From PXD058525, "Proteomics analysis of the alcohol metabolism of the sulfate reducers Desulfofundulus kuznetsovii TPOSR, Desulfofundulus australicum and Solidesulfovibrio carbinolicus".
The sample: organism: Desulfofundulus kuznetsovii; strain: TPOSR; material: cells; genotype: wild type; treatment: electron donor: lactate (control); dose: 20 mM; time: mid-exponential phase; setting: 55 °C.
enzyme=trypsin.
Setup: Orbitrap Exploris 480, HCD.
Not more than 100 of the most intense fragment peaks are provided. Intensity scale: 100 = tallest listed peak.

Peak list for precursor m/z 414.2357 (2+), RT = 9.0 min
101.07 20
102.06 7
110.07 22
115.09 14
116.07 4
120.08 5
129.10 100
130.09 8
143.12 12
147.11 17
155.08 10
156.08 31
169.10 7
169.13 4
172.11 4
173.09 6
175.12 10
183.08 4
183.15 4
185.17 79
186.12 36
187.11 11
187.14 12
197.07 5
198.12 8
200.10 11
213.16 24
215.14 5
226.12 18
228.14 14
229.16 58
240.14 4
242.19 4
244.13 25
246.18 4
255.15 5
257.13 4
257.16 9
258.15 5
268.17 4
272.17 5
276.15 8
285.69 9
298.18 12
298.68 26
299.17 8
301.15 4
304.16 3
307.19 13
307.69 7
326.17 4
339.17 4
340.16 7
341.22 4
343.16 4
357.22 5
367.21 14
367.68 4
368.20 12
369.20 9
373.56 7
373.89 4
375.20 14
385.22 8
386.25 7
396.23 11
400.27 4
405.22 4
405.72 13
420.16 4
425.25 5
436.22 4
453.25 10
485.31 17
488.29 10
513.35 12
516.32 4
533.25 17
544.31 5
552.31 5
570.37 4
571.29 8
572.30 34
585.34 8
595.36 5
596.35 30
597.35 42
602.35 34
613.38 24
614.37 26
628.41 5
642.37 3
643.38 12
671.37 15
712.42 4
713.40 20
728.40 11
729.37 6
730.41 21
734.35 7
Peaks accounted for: 101.07 (imm. Q); 102.06 (imm. E); 129.10 (y1-H2O); 130.09 (y1-NH3); 147.11 (y1); 198.12 (a2); 226.12 (b2); 255.15 (a3); 258.15 (y2-H2O); 276.15 (y2); 340.16 (b4); 405.72 (prec-NH3++); 425.25 (a5); 436.22 (b5-NH3); 453.25 (b5); 552.31 (b6); 602.35 (y6); 730.41 (y7)
Plausible peptides:
1) PQGGIVEK, 0.75
2) another sequence or form, 0.25
Observed mass: 826.457 Da